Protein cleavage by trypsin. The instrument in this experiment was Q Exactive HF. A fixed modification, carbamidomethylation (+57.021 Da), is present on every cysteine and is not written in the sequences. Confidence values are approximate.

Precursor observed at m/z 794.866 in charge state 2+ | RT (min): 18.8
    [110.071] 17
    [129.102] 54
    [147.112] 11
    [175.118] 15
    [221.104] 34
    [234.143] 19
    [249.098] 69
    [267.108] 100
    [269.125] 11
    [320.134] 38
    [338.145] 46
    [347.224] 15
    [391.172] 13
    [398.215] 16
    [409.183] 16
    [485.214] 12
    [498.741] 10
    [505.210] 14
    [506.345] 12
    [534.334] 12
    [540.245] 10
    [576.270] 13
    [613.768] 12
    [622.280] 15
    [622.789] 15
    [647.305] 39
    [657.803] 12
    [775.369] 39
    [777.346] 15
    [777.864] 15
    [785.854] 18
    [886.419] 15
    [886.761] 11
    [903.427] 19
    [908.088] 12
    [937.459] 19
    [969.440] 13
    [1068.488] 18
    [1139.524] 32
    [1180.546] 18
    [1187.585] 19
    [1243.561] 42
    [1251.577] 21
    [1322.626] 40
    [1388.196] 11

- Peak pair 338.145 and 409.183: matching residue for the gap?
  The separation is 71.038, consistent with alanine (A) at residue mass 71.037.

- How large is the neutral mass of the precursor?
  1587.717 Da [(m/z − 1.00728) × 2].

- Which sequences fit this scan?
  EHAANETEVNM[Oxidation]ISK [99%]

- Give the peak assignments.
  267.108: b2
249.098: b2-H2O
129.102: y1-H2O
338.145: b3
1322.626: y12
320.134: b3-H2O
1251.577: y11
234.143: y2
937.459: y8
1187.585: y11-CH4SO
1180.546: y10
785.854: p-H2O 2+
110.071: imm(H)
409.183: b4
347.224: y3
505.210: b5-H2O
391.172: b4-H2O
147.112: y1
Further peaks fit a co-eluting peptide: TPTDSHTQTVAPDQQQAQEGSR, 3+, precursor 794.70. Ions: y1 175.118, y5 576.270, y6 647.305, y7 775.369, y8 903.427, b10 1068.488, b11 1139.524, y11 1243.561